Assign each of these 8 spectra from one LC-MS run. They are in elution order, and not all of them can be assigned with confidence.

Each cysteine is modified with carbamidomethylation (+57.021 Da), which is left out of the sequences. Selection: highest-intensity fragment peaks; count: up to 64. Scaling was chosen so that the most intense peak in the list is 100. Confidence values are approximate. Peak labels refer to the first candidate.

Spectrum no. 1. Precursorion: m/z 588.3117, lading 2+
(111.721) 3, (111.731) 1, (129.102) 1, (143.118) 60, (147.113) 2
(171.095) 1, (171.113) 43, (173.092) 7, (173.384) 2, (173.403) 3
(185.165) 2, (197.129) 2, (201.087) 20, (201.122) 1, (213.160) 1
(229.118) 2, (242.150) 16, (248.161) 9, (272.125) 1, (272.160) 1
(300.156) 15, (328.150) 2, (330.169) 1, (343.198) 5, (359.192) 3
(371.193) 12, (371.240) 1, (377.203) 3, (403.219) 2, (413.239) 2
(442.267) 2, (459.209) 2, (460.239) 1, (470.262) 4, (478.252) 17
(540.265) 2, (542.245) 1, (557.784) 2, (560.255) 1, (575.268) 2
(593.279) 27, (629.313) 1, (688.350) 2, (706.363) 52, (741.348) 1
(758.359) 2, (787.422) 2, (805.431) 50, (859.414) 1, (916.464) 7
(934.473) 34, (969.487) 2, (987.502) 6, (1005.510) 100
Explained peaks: none made
Peptide: unassigned

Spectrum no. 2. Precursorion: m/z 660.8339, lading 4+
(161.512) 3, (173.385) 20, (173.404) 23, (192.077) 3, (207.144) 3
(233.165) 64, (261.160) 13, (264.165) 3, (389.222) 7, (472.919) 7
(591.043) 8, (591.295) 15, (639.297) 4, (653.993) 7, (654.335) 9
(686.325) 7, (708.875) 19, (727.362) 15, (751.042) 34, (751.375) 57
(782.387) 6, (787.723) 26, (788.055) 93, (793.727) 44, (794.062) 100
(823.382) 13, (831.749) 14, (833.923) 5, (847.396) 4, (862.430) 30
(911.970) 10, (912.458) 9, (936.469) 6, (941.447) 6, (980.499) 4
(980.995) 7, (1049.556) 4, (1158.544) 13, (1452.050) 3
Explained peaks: a2 at 233.165, b2 at 261.160, b3 at 389.222, y13³⁺ at 472.919, y18³⁺ at 653.993, y6 at 686.325, y13²⁺ at 708.875, y20³⁺ at 727.362, y21³⁺ at 751.042, y21³⁺ 13C at 751.375, y22³⁺ at 793.727, y22³⁺ 13C at 794.062, y7 at 823.382, y15²⁺ at 833.923, y16²⁺ at 862.430, y17²⁺ at 911.970, y8 at 936.469, y18²⁺ at 980.499, y18²⁺ 13C at 980.995, y9 at 1049.556
Peptide: FIQAGYHVGYSPAAQLIHHESASR with an M+1 precursor [99%]

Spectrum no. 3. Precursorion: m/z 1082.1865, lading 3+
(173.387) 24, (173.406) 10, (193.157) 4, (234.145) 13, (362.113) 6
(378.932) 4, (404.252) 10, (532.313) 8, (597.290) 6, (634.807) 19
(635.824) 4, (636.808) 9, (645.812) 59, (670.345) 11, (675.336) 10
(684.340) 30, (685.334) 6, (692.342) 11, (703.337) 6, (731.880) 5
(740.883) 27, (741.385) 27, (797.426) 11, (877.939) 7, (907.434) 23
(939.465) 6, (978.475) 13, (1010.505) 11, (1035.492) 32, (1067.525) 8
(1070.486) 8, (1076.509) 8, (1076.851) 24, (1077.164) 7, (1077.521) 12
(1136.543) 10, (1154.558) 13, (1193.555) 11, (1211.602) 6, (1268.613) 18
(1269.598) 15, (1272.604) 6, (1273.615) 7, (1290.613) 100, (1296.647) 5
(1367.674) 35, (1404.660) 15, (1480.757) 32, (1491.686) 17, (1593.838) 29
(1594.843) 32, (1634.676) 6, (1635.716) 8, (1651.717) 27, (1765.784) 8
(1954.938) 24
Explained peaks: y2 at 234.145, int. CSN at 362.113, y4 at 404.252, y6 at 532.313, y13²⁺ at 597.290, b14²⁺ at 634.807, y14-H2O²⁺ at 636.808, y14²⁺ at 645.812, b15-H2O²⁺ at 675.336, b15²⁺ at 684.340, y7 at 692.342, b16-H2O²⁺ at 731.880, b16²⁺ at 740.883, b16²⁺ 13C at 741.385, b17²⁺ at 797.426, y9 at 907.434, b9 at 939.465, y10 at 978.475, b10 at 1010.505, y11 at 1035.492, b11 at 1067.525, precursor-NH3³⁺ at 1076.509, precursor-NH3³⁺ 13C at 1076.851, y12 at 1136.543, b12 at 1154.558, y13 at 1193.555, b13 at 1211.602, b14 at 1268.613, y14-H2O at 1272.604, y14-H2O 13C at 1273.615, y14 at 1290.613, b15 at 1367.674, y15 at 1404.660, b16 at 1480.757, y16 at 1491.686, b17 at 1593.838, b17 13C at 1594.843, y17-NH3 at 1634.676, y17 at 1651.717, b20 at 1954.938
Peptide: ALLAAHGW[+31.9898]SAGSGGVLICSNPGTGASQCGAGISK [75%]

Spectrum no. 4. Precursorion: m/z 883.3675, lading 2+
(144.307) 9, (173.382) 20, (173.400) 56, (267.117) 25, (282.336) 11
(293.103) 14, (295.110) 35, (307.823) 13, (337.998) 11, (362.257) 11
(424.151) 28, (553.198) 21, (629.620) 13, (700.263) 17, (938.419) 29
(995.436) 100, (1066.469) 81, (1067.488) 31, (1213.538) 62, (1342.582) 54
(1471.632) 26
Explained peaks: a2 at 267.117, b2 at 295.110, b3 at 424.151, b4 at 553.198, b5 at 700.263, y8 at 938.419, y9 at 995.436, y10 at 1066.469, y11 at 1213.538, y12 at 1342.582, y13 at 1471.632
Peptide: M[+15.9949]FEQ[+0.9840]FAGGDEEFVDK [90%]

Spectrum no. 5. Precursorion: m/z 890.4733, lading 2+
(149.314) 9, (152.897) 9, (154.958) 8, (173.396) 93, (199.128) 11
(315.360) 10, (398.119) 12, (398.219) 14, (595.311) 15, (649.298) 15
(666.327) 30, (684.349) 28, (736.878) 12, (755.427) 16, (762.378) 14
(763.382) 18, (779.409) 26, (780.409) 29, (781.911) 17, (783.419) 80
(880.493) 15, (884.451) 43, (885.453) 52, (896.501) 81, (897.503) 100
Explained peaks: b3 at 398.219, b6 at 684.349, a7 at 755.427, b7 at 783.419, y9 at 884.451, b8 at 896.501
Peptide: IHFNTAVLPSGPVNNIS [90%]

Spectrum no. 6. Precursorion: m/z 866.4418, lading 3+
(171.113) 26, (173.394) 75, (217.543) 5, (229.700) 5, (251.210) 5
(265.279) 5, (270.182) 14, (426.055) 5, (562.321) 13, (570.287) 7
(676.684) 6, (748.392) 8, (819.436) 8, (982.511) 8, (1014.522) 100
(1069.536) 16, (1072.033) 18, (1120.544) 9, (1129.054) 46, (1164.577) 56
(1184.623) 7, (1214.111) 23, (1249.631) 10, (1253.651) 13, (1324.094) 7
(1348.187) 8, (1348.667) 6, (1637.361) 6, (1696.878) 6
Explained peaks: b2 at 171.113, b3 at 270.182, y6 at 562.321, b6 at 570.287, y7 at 748.392, y8 at 819.436, y9 at 982.511, y20²⁺ at 1014.522, y10 at 1069.536, y21²⁺ at 1072.033, y22-NH3²⁺ at 1120.544, y22²⁺ at 1129.054, y23²⁺ at 1164.577, y24²⁺ at 1214.111, y25²⁺ at 1249.631, y12 at 1253.651
Peptide: VAVANDPQGNGHALALSYAWGIGSTK [90%]

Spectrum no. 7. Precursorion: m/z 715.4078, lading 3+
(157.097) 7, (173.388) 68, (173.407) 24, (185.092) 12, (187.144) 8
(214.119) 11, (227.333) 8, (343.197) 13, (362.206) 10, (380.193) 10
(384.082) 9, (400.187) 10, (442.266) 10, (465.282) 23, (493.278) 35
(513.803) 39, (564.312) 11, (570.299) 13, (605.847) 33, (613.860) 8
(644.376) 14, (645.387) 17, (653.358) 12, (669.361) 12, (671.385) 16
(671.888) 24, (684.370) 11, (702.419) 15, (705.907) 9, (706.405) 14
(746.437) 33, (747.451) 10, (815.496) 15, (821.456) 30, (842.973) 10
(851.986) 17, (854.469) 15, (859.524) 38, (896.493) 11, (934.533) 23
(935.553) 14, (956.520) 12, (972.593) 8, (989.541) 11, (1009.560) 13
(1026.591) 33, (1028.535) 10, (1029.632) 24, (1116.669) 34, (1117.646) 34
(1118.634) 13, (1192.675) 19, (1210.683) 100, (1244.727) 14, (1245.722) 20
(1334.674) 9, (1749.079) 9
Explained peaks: int. PS-CO at 157.097, int. PS at 185.092, y7-NH3²⁺ at 343.197, int. PGGPA at 380.193, b5 at 442.266, y9²⁺ at 465.282, int. PGGPAI at 493.278, y10²⁺ at 513.803, y12²⁺ at 605.847, y6 at 645.387, b8 at 653.358, y7 at 702.419, y15²⁺ at 746.437, y8 at 815.496, b10 at 821.456, y18-H2O²⁺ at 842.973, y18²⁺ at 851.986, b11 at 934.533, y10-NH3 at 1009.560, y10 at 1026.591, b13 at 1118.634, y12-H2O at 1192.675, y12 at 1210.683
Peptide: VASLAPGGPAIPSPNLGLANLSK [90%]

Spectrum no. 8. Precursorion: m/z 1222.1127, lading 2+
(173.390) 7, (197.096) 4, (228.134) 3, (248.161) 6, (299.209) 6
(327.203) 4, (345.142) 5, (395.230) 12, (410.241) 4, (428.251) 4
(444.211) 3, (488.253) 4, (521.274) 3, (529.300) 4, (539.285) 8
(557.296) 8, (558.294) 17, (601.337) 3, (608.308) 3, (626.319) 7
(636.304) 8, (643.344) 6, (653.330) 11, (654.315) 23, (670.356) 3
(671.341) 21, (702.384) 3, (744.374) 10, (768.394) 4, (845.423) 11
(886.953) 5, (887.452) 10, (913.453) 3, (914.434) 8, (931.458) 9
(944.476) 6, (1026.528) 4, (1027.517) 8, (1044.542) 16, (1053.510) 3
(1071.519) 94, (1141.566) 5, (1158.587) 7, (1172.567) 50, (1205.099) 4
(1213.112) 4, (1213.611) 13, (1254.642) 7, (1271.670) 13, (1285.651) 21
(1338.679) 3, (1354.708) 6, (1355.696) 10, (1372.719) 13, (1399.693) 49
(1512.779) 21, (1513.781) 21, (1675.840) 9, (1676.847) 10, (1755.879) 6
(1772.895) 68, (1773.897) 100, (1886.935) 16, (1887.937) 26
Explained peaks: b3 at 228.134, y2 at 248.161, a4 at 299.209, b4 at 327.203, int. TQ[+0.9840]N at 345.142, y3 at 395.230, b5-H2O at 410.241, b5 at 428.251, int. VTQ[+0.9840]N at 444.211, int. NPYL at 488.253, a6 at 529.300, b6-H2O at 539.285, b6 at 557.296, y4 at 558.294, int. PYLNL at 601.337, a7 at 643.344, b7-H2O at 653.330, b7-NH3 at 654.315, b7 at 671.341, int. PYLNLT at 702.384, y5 at 744.374, b8 at 768.394, y6 at 845.423, y14²⁺ at 886.953, y14²⁺ 13C at 887.452, b9-H2O at 913.453, b9-NH3 at 914.434, b9 at 931.458, b10-H2O at 1026.528, b10-NH3 at 1027.517, b10 at 1044.542, y8-H2O at 1053.510, y8 at 1071.519, b11-NH3 at 1141.566, b11 at 1158.587, y9 at 1172.567, precursor-H2O²⁺ at 1213.112, precursor-NH3²⁺ at 1213.611, b12-NH3 at 1254.642, b12 at 1271.670, y10 at 1285.651, b13-H2O at 1354.708, b13-NH3 at 1355.696, b13 at 1372.719, y11 at 1399.693, y12 at 1512.779, y12 13C at 1513.781, y13 at 1675.840, y13 13C at 1676.847, y14-NH3 at 1755.879, y14 at 1772.895, y14 13C at 1773.897, y15 at 1886.935, y15 13C at 1887.937
Peptide: LGGVTQ[+0.9840]NPYLNLTPETWYFTK [98%]

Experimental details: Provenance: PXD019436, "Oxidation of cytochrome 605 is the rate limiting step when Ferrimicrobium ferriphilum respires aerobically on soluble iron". Sample from Ferrimicrobium acidiphilum DSM 19497. Experimental condition: run type: fraction series; strain: DSM 19497; material: cells; fraction: basic reverse phase fraction 03. The proteins were cleaved with trypsin. The fragmentation method was HCD, and the measurements were made on Orbitrap Fusion.